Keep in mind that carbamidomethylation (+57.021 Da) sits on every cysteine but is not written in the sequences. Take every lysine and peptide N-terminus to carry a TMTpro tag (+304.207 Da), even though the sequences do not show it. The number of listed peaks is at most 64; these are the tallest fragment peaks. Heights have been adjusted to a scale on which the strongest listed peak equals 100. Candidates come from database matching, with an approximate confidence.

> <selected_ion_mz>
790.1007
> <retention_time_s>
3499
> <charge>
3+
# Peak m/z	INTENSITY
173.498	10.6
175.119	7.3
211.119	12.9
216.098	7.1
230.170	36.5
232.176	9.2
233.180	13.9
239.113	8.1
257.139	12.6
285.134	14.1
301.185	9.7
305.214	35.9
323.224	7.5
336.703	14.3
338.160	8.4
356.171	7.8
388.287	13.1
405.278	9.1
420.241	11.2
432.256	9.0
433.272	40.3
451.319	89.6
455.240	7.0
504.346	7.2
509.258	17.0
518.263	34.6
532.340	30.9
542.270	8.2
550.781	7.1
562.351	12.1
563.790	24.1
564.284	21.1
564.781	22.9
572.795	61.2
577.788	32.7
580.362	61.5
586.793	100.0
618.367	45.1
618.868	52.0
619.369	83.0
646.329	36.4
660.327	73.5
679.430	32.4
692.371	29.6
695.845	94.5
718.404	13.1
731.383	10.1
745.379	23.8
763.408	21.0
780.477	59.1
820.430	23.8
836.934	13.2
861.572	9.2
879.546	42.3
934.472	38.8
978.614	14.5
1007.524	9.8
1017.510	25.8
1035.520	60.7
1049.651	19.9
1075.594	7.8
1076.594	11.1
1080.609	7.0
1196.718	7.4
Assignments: [(451.319, "y1 +K"), (580.362, "y2 +E"), (679.430, "y3 +V"), (780.477, "y4 +T"), (879.546, "y5 +V"), (978.614, "y6 +V"), (1049.651, "y7 +A"), (1196.718, "y8 +F"), (433.272, "b1 +Q"), (532.340, "b2 +V"), (692.371, "b3 +C"), (763.408, "b4 +A"), (820.430, "b5 +G"), (934.472, "b6 +N"), (1035.520, "b7 +T"), (586.793, "b8²⁺ +H"), (660.327, "b9²⁺ +F"), (695.845, "b10²⁺ +A"), (745.379, "b11²⁺ +V"), (562.351, "y2-H2O"), (1017.510, "b7-H2O"), (577.788, "b8-H2O²⁺"), (405.278, "a1"), (504.346, "a2"), (1007.524, "a7"), (211.119, "TH-CO internal"), (216.098, "NT internal"), (239.113, "TH internal"), (257.139, "HF-CO internal"), (285.134, "HF internal"), (356.171, "HFA internal"), (455.240, "HFAV internal"), (305.214, "whole tag")]
Proposed sequence: QVCAGNTHFAVVTVEK (99%)
Formula: C92[13C]14H172N24[15N]4O30S; Mass error: -2.7 ppm; Share of listed intensity explained: 63%; Cleavages seen: 15 of 15; Species: Rattus norvegicus; Neutral mass: 2367.280 Da; Order not shown by the fragments: none

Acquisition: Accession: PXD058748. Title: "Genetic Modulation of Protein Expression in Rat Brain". Sample organism: Rattus norvegicus. Experimental condition: material: whole brain. Protein digestion was performed with trypsin. Setup: Orbitrap Fusion, HCD.